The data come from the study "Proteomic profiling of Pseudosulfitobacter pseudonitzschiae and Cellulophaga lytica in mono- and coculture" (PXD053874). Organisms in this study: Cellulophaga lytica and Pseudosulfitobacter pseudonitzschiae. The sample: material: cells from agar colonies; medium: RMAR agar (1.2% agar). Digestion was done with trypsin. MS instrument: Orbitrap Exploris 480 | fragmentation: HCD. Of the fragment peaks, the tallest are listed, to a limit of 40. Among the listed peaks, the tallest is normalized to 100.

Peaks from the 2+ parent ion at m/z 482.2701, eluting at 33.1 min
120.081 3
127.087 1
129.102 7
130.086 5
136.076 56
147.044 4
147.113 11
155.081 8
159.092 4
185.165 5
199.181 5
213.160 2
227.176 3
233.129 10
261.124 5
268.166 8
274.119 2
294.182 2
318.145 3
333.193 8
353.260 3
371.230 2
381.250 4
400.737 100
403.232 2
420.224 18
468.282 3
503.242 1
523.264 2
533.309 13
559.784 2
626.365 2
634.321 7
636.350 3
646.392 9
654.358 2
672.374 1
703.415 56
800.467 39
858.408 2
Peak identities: 147.113: y1+, 333.193: y2+, 420.224: y3+, 533.309: y4+, 646.392: y5+, 703.415: y6+, 800.467: y7+, 400.737: y7++, 261.124: b2+, 318.145: b3+, 129.102: y1-H2O+, 130.086: y1-NH3+, 233.129: a2+, 127.087: int PG-CO, 155.081: int PG, 199.181: int LI-CO, 227.176: int LI, 268.166: int PGL, 274.119: int SW, 371.230: int GLIS, 381.250: int PGLI, 468.282: int PGLIS, 654.358: int PGLISW, 136.076: Imm-Y, 159.092: Imm-W
Leading candidate: YPGLISWK
Probability: 99%
Theoretical neutral mass: 962.5226 Da
Error: +3.2 ppm
Explained intensity: 90%
Backbone bonds with an ion: 7 of 7
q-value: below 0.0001
Source protein: L-threonine 3-dehydrogenase (Celly_1574, F0R9R6)
Taxon: Cellulophaga lytica
Order taken from the database: none